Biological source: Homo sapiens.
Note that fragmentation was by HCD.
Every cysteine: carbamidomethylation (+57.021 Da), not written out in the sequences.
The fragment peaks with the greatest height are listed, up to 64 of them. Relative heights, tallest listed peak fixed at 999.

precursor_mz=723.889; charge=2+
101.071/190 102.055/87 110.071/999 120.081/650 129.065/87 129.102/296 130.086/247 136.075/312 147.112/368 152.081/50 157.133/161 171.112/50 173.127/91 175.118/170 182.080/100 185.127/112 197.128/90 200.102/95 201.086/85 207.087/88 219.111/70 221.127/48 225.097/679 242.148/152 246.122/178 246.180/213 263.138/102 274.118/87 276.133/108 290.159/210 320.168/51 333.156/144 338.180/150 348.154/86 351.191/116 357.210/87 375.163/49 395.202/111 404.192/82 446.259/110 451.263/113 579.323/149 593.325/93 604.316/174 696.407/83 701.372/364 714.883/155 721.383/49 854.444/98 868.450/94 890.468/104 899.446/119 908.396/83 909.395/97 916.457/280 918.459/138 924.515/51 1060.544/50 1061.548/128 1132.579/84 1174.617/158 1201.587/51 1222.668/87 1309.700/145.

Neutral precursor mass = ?
Neutral mass: 1445.763 Da; formula: (m/z − 1.00728) × 2.

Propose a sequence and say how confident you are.
HSILQFQFAEVK
How sure: near certain, 99%
Competing matches: -

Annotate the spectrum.
101.07 is Q immonium | 102.06 is E immonium | 110.07 is H immonium | 120.08 is F immonium | 129.10 is y1-H2O | 130.09 is y1-NH3 | 147.11 is y1 | 201.09 is internal AE | 207.09 is b2-H2O | 219.11 is internal FA | 225.10 is b2 | 242.15 is internal LQ | 246.18 is y2 | 276.13 is internal QF | 320.17 is b3-H2O | 338.18 is b3 | 348.15 is internal FAE | 357.21 is y3-H2O | 404.19 is internal QFQ | 446.26 is y4 | 451.26 is b4 | 579.32 is b5 | 593.33 is y5 | 714.88 is precursor-H2O++ | 721.38 is y6 | 854.44 is b7 | 868.45 is y7 | 1201.59 is b10 | 1222.67 is y10 | 1309.70 is y11

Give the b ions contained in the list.
b2, b3, b4, b5, b7 and b10.

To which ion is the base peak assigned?
The ion observed at m/z 110.071 is H immonium. It represents the immonium ion of histidine.

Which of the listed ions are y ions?
y1, y2, y4, y5, y6, y7, y10 and y11.